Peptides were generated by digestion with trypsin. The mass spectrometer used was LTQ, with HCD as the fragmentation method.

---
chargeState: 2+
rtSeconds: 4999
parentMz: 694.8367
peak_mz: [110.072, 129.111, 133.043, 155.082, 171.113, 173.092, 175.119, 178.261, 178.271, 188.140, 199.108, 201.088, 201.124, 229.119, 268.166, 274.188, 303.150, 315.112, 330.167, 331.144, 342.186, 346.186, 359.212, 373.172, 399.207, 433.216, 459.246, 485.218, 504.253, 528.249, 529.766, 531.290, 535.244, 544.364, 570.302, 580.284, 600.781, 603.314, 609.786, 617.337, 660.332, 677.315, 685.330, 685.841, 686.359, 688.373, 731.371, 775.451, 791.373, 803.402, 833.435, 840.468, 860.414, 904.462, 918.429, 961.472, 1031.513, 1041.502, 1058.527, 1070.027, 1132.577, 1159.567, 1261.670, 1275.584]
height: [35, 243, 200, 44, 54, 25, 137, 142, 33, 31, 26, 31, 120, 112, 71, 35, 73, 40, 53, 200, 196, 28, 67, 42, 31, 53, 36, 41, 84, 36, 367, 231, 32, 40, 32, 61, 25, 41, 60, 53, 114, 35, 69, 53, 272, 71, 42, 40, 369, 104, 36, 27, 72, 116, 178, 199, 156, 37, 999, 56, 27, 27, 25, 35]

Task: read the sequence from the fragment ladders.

Neutral precursor mass: 1387.659 Da, from m/z 694.8367 at charge 2+.

y series, read from the C-terminus, beginning at water plus a proton (19.018):
y1 175.119: +156.101 = R
y ion 531.290: +356.171 = an unread stretch
y ion 660.332: +129.042 = E
y ion 791.373: +131.041 = M
y ion 904.462: +113.089 = L/I
y ion 961.472: +57.010 = G
y ion 1058.527: +97.055 = P
y ion 1275.584: +217.057 = possibly C(+57.02) + G
Whole peptide (MH+) minus the last y ion: 113.08 = L/I

From the N-terminus, the b series, with one proton (1.007) as its origin:
b2 171.113: +170.106 = possibly A + V, or G + L/I
b3 331.144: +160.031 = C(+57.02)
b5 485.218: +154.074 = possibly G + P

Between the cleavages of b 171.113 and y 1275.584, by the precursor mass: 57.02 = G

Putting the steps together: LGC(+57.02)PGLME(356.171 Da)R. This is not a full sequence. Each L may be isoleucine.

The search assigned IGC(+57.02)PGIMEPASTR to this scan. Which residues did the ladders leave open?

356.171 = PAST (calculated 356.170)
Peptide mass: 1387.659 Da (calculated).

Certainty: 99%
Explained peaks:
y1: 175.119
y5: 531.290
y6: 660.332
y7: 791.373
y8: 904.462
y9: 961.472
y10: 1058.527
y10(2+): 529.766
y11(2+): 609.786
y12: 1275.584
b2: 171.113
b3: 331.144
b5: 485.218
y10-NH3: 1041.502
y11-H2O(2+): 600.781
a3: 303.150
internal PG: 155.082
internal PGI: 268.166
internal GC(+57.02)P: 315.112
internal PGIM: 399.207
internal PGIME: 528.249
imm C(cam): 133.043